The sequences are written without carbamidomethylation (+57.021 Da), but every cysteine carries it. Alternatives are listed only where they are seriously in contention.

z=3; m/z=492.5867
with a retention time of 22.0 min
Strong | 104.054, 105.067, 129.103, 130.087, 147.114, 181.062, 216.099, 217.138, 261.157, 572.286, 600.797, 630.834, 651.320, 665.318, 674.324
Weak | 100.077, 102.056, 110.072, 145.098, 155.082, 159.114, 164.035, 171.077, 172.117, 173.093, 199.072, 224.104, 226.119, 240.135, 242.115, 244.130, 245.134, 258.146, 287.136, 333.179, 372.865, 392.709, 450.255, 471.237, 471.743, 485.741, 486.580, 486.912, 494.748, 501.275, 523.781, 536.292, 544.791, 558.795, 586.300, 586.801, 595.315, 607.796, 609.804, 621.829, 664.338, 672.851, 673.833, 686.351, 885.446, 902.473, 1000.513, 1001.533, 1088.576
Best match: SQATSVNERIENK (confidence 0.90)
Theoretical neutral mass: 1474.7376 Da | Intensity explained: 42% | Protein match: Propionyl-CoA carboxylase beta chain, mitochondrial (PCCB, P05166) | Protein positions: 30-42 | Taxon: Homo sapiens | Neutral mass: 1474.738 Da
Fragment matches: imm. E at 102.056, y1-18 at 129.103, y1-17 at 130.087, y1 at 147.114, b2-17 at 199.072, b2 at 216.099, y2-17 at 244.130, y2 at 261.157, b3 at 287.136, parent-18^3+ at 486.580, parent-17^3+ at 486.912, y8^2+ at 501.275, y9^2+ at 544.791, y10-17^2+ at 586.801, y10^2+ at 595.315, y11-18^2+ at 621.829, y11^2+ at 630.834, y12-17^2+ at 686.351, y7-17 at 885.446, y7 at 902.473, y9 at 1088.576

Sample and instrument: Organism: Homo sapiens. Sample details: method: Q Exactive, LC-MS/MS. How were the ions fragmented? By HCD.